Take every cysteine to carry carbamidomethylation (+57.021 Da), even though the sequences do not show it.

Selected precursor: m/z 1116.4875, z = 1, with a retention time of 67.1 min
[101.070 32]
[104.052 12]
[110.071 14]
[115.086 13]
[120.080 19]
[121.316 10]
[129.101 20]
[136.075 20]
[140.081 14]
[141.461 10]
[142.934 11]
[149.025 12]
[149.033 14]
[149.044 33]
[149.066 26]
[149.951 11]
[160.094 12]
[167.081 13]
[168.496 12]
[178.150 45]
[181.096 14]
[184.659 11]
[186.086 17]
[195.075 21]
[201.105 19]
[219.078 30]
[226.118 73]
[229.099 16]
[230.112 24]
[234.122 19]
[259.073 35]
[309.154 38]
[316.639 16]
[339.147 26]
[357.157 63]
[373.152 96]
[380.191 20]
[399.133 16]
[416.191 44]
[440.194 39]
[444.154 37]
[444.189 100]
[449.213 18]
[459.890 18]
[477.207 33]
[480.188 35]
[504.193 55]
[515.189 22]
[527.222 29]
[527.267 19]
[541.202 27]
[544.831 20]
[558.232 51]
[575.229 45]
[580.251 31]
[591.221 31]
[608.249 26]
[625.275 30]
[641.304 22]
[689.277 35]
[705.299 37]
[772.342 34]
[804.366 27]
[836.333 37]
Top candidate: MPQM(+15.99)ANFVY
Chance of being right: 99%
Other candidates: -
PTMs: oxidation on M4
Formula: C50H73N11O14S2
Monoisotopic mass: 1115.4780 Da
Precursor error: +2.0 ppm
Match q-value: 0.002
Interpreted peaks: 357.157 = b3, 504.193 = b4, 575.229 = b5, 440.194 = b4-CH4SO, 836.333 = b7, 689.277 = b6, 772.342 = b7-CH4SO, 101.070 = Q immonium, 625.275 = b6-CH4SO, 136.075 = Y immonium, 201.105 = a2, 120.080 = F immonium, 229.099 = b2, 104.052 = M immonium

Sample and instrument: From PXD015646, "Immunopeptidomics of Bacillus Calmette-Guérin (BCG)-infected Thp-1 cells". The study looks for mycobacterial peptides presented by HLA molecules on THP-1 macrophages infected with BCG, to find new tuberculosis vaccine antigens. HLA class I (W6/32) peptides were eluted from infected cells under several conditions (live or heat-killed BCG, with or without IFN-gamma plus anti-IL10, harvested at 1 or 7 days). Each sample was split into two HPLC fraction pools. The sample: organism: Homo sapiens infected with Mycobacterium bovis BCG; strain: THP-1; material: macrophage-like cells (PMA-differentiated); treatment: infection with BCG-GFP; extract: HLA class I-bound peptides (W6/32 immunoprecipitation); fraction: pooled odd HPLC fractions. Was there a digestion step? No, the peptides were measured without protease treatment. The mass spectrometer used for acquisition was Orbitrap Fusion Lumos.